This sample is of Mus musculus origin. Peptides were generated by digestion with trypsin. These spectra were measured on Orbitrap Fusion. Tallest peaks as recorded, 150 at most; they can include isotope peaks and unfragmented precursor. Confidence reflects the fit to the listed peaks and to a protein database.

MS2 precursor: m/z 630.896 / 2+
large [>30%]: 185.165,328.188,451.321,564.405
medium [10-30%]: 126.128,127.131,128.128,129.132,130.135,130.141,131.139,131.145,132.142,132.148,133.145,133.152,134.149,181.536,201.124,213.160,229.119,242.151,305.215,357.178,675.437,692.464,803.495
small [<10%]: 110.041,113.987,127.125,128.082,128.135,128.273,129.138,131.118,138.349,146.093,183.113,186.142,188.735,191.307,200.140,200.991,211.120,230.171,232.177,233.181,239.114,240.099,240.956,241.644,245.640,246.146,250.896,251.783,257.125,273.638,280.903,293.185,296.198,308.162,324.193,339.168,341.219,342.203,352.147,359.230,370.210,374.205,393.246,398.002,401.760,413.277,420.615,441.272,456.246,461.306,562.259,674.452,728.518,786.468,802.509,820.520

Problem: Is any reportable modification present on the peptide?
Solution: Yes, as follows: a TMTpro tag on K8.

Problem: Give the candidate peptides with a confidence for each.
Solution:
  VLDLQQIK[TMTpro], probability 99%

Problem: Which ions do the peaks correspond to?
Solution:
451.32 → y1 +K[TMTpro]
564.41 → y2 +I
692.46 → y3 +Q
820.52 → y4 +Q
213.16 → b2 +VL
328.19 → b3 +D
441.27 → b4 +L
674.45 → y3-18
675.44 → y3-17
802.51 → y4-18
803.50 → y4-17
185.17 → a2
413.28 → a4
201.12 → internal LD-28
229.12 → internal LD
242.15 → internal LQ
257.13 → internal QQ
342.20 → internal LDL
357.18 → internal DLQ
370.21 → internal LQQ
305.22 → cleaved tag
126.13 → reporter
127.13 → reporter
127.13 → reporter
128.13 → reporter
128.14 → reporter
129.13 → reporter
129.14 → reporter
130.14 → reporter
130.14 → reporter
131.14 → reporter
131.15 → reporter
132.14 → reporter
132.15 → reporter
133.15 → reporter
133.15 → reporter
134.15 → reporter

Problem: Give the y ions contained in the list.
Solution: y1, y2, y3 and y4.

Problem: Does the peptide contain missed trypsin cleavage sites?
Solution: No, none.

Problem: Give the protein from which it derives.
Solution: 26S proteasome non-ATPase regulatory subunit 13 (Psmd13, Q9WVJ2), residues 340 to 347.

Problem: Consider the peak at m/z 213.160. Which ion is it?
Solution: The ion b2 gives the peak at m/z 213.160; it corresponds to the first 2 residues (VL), charge 1+.